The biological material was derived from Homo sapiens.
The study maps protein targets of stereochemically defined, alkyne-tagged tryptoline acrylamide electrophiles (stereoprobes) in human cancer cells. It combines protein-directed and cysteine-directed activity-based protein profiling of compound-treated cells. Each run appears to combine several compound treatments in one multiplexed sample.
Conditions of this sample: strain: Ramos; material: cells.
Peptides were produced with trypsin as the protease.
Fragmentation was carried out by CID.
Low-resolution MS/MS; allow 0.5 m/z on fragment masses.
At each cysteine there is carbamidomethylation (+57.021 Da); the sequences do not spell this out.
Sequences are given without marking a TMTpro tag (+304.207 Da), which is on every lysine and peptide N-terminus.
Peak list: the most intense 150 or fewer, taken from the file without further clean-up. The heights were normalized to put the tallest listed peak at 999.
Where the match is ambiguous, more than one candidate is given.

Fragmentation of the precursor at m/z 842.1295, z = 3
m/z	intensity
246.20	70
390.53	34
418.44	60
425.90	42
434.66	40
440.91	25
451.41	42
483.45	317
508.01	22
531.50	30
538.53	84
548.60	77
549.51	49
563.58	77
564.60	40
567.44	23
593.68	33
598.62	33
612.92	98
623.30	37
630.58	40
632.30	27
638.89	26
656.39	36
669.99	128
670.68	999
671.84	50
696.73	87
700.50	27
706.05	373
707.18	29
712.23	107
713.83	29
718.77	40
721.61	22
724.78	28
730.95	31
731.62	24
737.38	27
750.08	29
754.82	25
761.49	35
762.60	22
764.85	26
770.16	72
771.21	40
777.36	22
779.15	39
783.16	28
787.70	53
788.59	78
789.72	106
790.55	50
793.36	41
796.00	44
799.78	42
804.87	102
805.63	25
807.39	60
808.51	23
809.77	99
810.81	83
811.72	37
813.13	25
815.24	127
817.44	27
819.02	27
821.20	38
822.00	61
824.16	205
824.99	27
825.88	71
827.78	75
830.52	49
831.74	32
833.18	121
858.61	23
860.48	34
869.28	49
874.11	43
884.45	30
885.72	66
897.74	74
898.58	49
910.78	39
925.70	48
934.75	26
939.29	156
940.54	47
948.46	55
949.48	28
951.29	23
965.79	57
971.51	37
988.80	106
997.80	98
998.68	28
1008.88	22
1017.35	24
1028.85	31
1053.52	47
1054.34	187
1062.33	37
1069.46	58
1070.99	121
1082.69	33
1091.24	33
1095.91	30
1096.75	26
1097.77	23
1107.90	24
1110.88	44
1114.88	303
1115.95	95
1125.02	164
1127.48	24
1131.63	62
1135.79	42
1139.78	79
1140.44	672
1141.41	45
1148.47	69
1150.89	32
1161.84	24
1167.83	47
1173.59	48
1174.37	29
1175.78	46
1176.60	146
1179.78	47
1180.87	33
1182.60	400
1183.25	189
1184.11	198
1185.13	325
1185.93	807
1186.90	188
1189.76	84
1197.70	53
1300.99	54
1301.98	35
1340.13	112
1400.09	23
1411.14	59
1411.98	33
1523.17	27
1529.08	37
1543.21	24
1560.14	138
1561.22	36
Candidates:
* IKDCVDAPTQGTVLGDAR [99%]
Modified residues: only the fixed ones
Formula: C95[13C]14H184N26[15N]4O35S
Calculated monoisotopic mass: 2523.3612 Da
Error: +2.2 ppm
Bonds covered: 10 of 17
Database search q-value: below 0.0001
Source protein: Large neutral amino acids transporter small subunit 3 (SLC43A1, O75387)
Location: 381-398
Protein's organism: Homo sapiens
Order taken from the database: I1-D3, P8-Q10, L14-D16, A17-R18
Marked peaks: 531.50 is y_5; 630.58 is y_6; 731.62 is y_7; 788.59 is y_8; 1114.88 is y_11; 1185.93 is y_12; 1300.99 is y_13; 1400.09 is y_14; 1560.14 is y_15; 965.79 is b_3; 483.45 is b_3++; 1340.13 is b_6; 670.68 is b_6++; 1411.14 is b_7; 706.05 is b_7++; 997.80 is b_13++; 1140.44 is b_16++; 939.29 is b_12-H2O++; 988.80 is b_13-H2O++; 1054.34 is y_17++ or b_14++; 1115.95 is y_11 isotope; 1186.90 is y_12 isotope; 1301.98 is y_13 isotope; 1411.98 is b_7 isotope; 1561.22 is y_15 isotope